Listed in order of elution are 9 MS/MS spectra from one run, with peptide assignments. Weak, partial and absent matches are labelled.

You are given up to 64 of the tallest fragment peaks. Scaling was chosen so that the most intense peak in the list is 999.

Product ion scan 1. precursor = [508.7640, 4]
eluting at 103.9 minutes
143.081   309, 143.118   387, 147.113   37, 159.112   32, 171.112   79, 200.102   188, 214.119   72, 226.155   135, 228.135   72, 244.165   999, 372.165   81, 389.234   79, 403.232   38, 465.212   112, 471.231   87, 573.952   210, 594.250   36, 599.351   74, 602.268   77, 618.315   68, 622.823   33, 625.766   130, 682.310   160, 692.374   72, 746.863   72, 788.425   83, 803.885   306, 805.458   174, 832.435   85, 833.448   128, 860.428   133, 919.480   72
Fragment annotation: {"y1+": 147.113, "y2+": 244.165, "y6+": 599.351, "y8+": 833.448, "y12++": 618.315, "y14++": 746.863, "y15++": 803.885, "y16++": 860.428, "y16+++": 573.952, "b2+": 143.081, "b3+": 200.102, "y2-H2O+": 226.155, "internal-GL-CO": 143.118, "internal-GL": 171.112, "internal-LN": 228.135, "internal-HSF": 372.165}
Top candidate: AAGLLNEQHAGHSFGANIPK 99%
Modified residues: none
Protein match: Phosphomethylpyrimidine synthase (thiC, Q88DA5)

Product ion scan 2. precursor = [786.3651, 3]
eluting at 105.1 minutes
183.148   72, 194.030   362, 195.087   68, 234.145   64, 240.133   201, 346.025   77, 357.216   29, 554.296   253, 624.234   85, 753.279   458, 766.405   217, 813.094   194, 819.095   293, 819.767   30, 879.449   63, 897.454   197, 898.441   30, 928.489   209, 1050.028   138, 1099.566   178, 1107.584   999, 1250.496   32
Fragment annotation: {"y2+": 234.145, "y6+": 766.405, "y7+": 897.454, "y9+": 1107.584, "y9++": 554.296, "b2+": 195.087, "b6+": 624.234, "b7+": 753.279, "b12+": 1250.496}
Top candidate: GHNEADEPNGTQPLMYQQISK 90%
Modified residues: none
Protein match: 2-oxoglutarate dehydrogenase E1 component (sucA, Q88FA9)

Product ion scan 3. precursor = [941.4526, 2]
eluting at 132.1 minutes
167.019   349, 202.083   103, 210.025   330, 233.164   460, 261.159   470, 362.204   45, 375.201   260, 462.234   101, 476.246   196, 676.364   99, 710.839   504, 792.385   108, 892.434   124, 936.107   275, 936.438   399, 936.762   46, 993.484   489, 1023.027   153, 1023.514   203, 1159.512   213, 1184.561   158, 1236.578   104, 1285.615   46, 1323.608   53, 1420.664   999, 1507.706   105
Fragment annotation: {"y3+": 362.204, "y4+": 476.246, "y6+": 676.364, "y8+": 892.434, "y9+": 993.484, "y11+": 1236.578, "y12+": 1323.608, "y13+": 1420.664, "y13++": 710.839, "y14+": 1507.706, "b2+": 261.159, "b3+": 375.201, "b4+": 462.234, "a2+": 233.164, "internal-NS": 202.083}
Top candidate: FLNSPSGWTSETVNSQK 99%
Modified residues: none
Protein match: Amino acid transporter, periplasmic amino acid-binding protein (PP_3558, Q88H07)

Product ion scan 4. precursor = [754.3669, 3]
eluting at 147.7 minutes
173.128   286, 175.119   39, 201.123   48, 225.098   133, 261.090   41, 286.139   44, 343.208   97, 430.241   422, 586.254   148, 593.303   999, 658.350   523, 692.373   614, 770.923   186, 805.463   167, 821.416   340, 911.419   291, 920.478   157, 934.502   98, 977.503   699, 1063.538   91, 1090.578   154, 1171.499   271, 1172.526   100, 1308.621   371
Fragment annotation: {"y1+": 175.119, "y3+": 343.208, "y4+": 430.241, "y5+": 593.303, "y6+": 692.373, "y7+": 805.463, "y8+": 920.478, "y9+": 977.503, "y10+": 1090.578, "b2+": 225.098, "b9+": 911.419, "b11+": 1171.499, "b11++": 586.254, "internal-ME": 261.090, "internal-LGD": 286.139}
Top candidate: SHPTATTSQMELGDLVYSPAR 99%
Modified residues: none
Protein match: DNA-binding response regulator (PP_4503, Q88EG2)

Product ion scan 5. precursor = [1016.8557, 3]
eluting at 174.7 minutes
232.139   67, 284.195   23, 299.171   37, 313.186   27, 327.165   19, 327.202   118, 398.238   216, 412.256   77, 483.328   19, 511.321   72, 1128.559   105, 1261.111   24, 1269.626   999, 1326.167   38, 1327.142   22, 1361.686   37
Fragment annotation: {"y2+": 232.139, "y20++": 1128.559, "y23++": 1269.626, "y24++": 1326.167, "y25++": 1361.686, "b3+": 327.202, "b4+": 398.238, "b5+": 511.321, "y23-NH3++": 1261.111, "a5+": 483.328, "internal-VQA": 299.171, "internal-QAL": 313.186, "internal-VQAL": 412.256}
Top candidate: VVQALPGQPLSAALEADC[+57.0215]DRQLIQQDGR 60%; another sequence or form 40%

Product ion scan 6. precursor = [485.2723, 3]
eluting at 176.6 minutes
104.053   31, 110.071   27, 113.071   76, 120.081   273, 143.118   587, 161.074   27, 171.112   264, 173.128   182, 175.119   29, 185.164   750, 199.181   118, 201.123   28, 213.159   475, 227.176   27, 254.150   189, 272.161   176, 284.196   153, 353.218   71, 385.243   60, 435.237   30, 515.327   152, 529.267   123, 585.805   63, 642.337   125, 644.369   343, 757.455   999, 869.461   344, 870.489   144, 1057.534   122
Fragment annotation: {"y6+": 642.337, "y9+": 869.461, "y9++": 435.237, "y11+": 1057.534, "y11++": 529.267, "y12++": 585.805, "b2+": 171.112, "b3+": 284.196, "a2+": 143.118, "imm M": 104.053, "imm H": 110.071}
Top candidate: IGILGMGGLGHMGIK 90%
Modified residues: none
Protein match: Coniferyl alcohol dehydrogenase (calA, Q88K65)

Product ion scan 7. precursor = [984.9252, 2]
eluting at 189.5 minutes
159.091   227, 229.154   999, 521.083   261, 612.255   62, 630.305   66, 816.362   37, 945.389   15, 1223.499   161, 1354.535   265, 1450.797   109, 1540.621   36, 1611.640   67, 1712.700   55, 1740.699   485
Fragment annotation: {"y2+": 229.154, "b5+": 630.305, "b7+": 816.362, "b10+": 1223.499, "b10++": 612.255, "b11+": 1354.535, "b12+": 1540.621, "b13+": 1611.640, "b14+": 1740.699, "a14+": 1712.700, "imm W": 159.091}
Top candidate: C[+57.0215]RVVDADEYDMWAEPI 90%
Modified residues: carbamidomethylation on C1
Protein match: Ribosomal protein uS12 methylthiotransferase RimO (rimO, Q88NL0)

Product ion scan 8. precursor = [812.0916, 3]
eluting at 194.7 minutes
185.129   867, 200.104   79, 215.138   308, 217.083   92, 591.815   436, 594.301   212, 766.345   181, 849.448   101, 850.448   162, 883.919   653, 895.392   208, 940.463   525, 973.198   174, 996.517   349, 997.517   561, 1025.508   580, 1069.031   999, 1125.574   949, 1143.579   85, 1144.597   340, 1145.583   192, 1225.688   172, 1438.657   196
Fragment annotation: {"y5+": 594.301, "y7+": 766.345, "y8+": 895.392, "y13+": 1438.657, "y16++": 883.919, "y17++": 940.463, "y19++": 1025.508, "y20++": 1069.031, "y21++": 1125.574, "b2+": 185.129}
Top candidate: AILSGLLSQIGQKTEEGDYQGAR 90%
Modified residues: none
Protein match: RNA helicase (hrpA, Q88EC0)

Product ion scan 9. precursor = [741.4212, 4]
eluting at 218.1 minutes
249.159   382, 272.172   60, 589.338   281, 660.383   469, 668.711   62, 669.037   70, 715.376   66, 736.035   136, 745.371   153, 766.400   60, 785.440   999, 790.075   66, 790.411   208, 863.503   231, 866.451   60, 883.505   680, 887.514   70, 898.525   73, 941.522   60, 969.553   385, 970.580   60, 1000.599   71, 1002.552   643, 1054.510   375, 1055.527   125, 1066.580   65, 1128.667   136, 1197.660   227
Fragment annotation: {"y2+": 272.172, "y5+": 660.383, "y7+": 887.514, "y8+": 1000.599, "y9+": 1128.667, "y16++": 883.505, "y16+++": 589.338, "b7+": 785.440, "b8+": 898.525, "b9+": 969.553, "b11+": 1197.660}
Top candidate: VKTDVLELAIDPVGGDIVQLNLPKYPR 90%
Modified residues: none
Protein match: Membrane protein insertase YidC (yidC, P0A140)

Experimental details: Organism: Pseudomonas putida KT2440. Sample conditions: strain: PaW85 (KT2440 isogenic); material: whole cells; genotype: wild type; medium: M9 glucose + casamino acids; time: mid-log phase. Digested with trypsin. Acquisition was done on LTQ Orbitrap XL.